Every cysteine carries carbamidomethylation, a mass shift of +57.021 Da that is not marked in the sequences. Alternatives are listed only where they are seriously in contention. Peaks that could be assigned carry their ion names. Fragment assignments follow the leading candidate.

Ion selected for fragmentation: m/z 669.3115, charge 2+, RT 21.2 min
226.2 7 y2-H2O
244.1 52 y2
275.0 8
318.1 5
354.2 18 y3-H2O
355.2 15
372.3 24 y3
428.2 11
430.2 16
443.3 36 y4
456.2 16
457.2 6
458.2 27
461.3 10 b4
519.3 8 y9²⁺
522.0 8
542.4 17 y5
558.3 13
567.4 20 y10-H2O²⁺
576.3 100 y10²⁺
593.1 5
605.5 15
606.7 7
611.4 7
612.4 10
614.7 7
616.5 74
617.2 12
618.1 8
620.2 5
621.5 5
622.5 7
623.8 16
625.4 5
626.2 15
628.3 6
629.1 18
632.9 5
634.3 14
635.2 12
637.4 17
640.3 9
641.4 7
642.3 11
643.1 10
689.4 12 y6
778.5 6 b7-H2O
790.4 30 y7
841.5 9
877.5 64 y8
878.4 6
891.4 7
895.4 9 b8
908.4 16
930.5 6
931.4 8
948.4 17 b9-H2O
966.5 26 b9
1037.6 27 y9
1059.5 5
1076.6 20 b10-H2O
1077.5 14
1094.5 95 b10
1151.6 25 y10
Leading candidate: SVNCSTM[+15.9949]VAQPK
Certainty: 0.99
Precursor error: -2.3 ppm; Bonds covered: 9 of 11; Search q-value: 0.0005; Species: Rattus norvegicus; Precursor neutral mass: 1336.608 Da

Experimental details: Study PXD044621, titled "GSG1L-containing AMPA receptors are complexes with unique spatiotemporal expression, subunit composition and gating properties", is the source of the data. Sample organism: Rattus norvegicus. Conditions of this sample: material: brain membranes; extract: affinity purified protein complexes, in-gel tryptic digest. The proteins had been digested by trypsin. Instrument = LTQ Orbitrap Elite. Expect fragment mass errors of up to 0.5 m/z.